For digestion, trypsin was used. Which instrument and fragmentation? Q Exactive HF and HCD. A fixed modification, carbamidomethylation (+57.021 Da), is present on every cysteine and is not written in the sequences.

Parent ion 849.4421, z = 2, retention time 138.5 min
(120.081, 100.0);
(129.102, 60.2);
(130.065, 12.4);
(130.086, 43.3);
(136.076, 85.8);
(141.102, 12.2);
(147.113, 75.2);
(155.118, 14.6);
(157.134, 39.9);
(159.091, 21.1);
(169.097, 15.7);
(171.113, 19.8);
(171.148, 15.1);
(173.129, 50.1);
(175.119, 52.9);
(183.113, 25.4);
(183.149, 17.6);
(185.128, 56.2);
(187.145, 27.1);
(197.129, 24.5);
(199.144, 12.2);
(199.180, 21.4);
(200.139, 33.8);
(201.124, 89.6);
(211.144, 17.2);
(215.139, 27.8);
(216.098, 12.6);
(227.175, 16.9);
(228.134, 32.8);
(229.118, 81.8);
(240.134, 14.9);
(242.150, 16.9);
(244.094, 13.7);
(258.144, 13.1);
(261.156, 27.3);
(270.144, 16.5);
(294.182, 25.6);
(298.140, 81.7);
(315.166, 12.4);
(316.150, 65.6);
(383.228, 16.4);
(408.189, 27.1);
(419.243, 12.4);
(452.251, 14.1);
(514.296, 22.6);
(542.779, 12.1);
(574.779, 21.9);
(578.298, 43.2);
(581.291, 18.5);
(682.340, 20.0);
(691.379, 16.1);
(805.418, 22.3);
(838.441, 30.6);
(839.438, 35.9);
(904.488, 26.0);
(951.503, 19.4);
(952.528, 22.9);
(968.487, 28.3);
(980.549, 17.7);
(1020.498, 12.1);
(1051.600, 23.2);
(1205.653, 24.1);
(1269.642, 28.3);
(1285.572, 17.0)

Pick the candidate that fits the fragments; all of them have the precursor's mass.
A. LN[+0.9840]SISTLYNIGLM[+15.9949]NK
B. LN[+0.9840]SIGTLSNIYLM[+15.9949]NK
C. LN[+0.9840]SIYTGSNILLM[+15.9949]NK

LN[+0.9840]SISTLYNIGLM[+15.9949]NK (A). How many b and y ions match? 10 for A, 6 for B and 6 for C.

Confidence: secure, 98%
Identified fragments: y1 at 147.11, y2 at 261.16, y3 at 408.19, y5 at 578.30, y6 at 691.38, y7 at 805.42, y8 at 968.49, y11 at 1269.64, b2 at 229.12, b3 at 316.15, y1-H2O at 129.10, y1-NH3 at 130.09, y5-CH4SO at 514.30, y8-CH4SO at 904.49, y11-CH4SO at 1205.65, b3-H2O at 298.14, a2 at 201.12, immonium Y at 136.08